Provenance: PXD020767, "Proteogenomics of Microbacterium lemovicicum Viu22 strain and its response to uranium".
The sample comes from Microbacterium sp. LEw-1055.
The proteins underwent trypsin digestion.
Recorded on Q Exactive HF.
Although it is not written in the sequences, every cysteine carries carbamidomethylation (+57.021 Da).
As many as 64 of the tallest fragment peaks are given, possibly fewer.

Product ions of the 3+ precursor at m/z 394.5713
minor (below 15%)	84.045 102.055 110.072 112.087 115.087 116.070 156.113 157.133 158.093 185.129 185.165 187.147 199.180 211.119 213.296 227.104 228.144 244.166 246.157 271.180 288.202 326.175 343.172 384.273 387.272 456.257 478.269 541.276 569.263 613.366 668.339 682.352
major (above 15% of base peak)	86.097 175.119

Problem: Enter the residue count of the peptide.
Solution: A total of 10 residues.

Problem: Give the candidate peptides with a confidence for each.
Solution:
* LLARDPEVLR: high, 99%

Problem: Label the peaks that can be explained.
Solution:
86.097 → Imm-L/I
175.119 → y1
613.366 → y5
199.180 → a2
157.133 → internal LA-28
343.172 → internal ARD
387.272 → y3
456.257 → internal LARD
158.093 → y1-17
288.202 → y2
112.087 → Imm-R-17
185.129 → internal LA
478.269 → y8^2+
102.055 → Imm-E
84.045 → Imm-E-18
227.104 → internal PE
228.144 → internal AR

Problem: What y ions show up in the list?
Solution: y1, y2, y3, y5 and y8.

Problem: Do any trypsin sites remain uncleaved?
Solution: 1, namely after R4.